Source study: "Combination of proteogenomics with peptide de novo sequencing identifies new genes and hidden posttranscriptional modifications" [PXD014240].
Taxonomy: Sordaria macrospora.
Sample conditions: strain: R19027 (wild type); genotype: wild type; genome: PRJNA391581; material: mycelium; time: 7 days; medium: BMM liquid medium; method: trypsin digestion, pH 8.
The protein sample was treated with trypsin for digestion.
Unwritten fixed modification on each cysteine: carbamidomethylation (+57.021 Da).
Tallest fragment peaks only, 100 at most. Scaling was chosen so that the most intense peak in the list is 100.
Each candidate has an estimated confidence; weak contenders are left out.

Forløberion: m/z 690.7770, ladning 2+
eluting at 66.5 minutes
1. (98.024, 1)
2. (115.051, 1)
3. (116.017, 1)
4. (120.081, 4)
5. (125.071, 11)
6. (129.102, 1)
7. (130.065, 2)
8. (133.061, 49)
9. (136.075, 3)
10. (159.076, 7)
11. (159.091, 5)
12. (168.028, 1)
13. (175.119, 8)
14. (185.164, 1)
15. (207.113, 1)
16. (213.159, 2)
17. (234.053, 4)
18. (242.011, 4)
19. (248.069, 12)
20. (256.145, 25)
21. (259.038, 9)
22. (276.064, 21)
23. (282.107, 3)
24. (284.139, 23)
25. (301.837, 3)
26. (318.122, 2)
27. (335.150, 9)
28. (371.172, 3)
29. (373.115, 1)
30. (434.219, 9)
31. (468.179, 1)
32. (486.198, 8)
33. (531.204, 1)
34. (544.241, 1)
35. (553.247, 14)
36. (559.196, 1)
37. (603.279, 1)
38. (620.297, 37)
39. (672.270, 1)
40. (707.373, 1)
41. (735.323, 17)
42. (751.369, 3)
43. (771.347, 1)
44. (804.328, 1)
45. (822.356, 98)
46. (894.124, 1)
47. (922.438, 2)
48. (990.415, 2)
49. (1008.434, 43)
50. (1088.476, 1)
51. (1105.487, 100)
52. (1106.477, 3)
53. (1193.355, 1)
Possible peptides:
#1 DCPWSDWVCR	0.99
Modifications: only the fixed ones
Elemental formula: C59H81N17O18S2
Theoretical neutral mass: 1379.5387 Da
Precursor mass error: +0.5 ppm
Cleavages seen: 8 of 9
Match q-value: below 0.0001
Taxon: Sordaria macrospora
Precursor neutral mass: 1379.539 Da
Residues whose order the peaks leave open: D1-C2
Fragment matches: Imm-W (159.091), y1 (175.119), a2 (248.069), PW-CO internal (256.145), b2 (276.064), PW internal (284.139), y2-NH3 (318.122), y2 (335.150), PWS internal (371.172), b3 (373.115), y3 (434.219), PWSD internal (486.198), a4 (531.204), y8-H2O²⁺ (544.241), y8²⁺ (553.247), b4 (559.196), y4 (620.297), y5 (735.323), PWSDWV internal (771.347), y6 (822.356), y7-H2O (990.415), y7 (1008.434), y8 (1105.487)